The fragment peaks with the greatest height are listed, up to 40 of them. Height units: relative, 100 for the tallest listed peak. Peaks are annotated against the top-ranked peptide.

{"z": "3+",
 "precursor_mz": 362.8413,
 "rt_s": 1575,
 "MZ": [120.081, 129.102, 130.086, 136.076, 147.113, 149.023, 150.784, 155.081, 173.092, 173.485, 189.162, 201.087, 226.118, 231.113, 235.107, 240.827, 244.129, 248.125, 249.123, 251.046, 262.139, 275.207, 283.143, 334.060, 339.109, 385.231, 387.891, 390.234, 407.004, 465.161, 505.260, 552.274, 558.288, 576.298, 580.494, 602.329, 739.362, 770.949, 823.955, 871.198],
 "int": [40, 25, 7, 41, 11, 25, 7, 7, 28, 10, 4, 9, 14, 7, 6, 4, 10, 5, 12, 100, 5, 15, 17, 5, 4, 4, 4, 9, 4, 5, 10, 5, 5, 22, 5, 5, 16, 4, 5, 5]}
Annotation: 147.113 = y1 +K | 275.207 = y2 +K | 390.234 = y3 +D | 505.260 = y4 +D | 576.298 = y5 +A | 739.362 = y6 +Y | 201.087 = b2 +AE | 129.102 = y1-H2O | 130.086 = y1-NH3 | 244.129 = y4-H2O^2 | 558.288 = y5-H2O | 173.092 = a2 | 235.107 = int YA | 465.161 = int YADD | 120.081 = F immonium | 136.076 = Y immonium
Interpretation: AEFYADDKK
Estimated confidence: 99%
Not ruled out: none
Formula: C49H71N11O17; Theoretical neutral mass: 1085.5029 Da; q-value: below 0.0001; Precursor neutral mass: 1085.502 Da; Stretches of unproven order: A1-E2

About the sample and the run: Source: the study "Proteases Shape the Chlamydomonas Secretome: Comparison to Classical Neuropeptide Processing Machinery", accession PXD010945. This one is from Chlamydomonas reinhardtii. Experimental condition: material: soluble secretome of mating gametes; extract: SDS-PAGE gel slice, tryptic digest. The proteins had been digested by trypsin. Mass spectrometer: Orbitrap Fusion.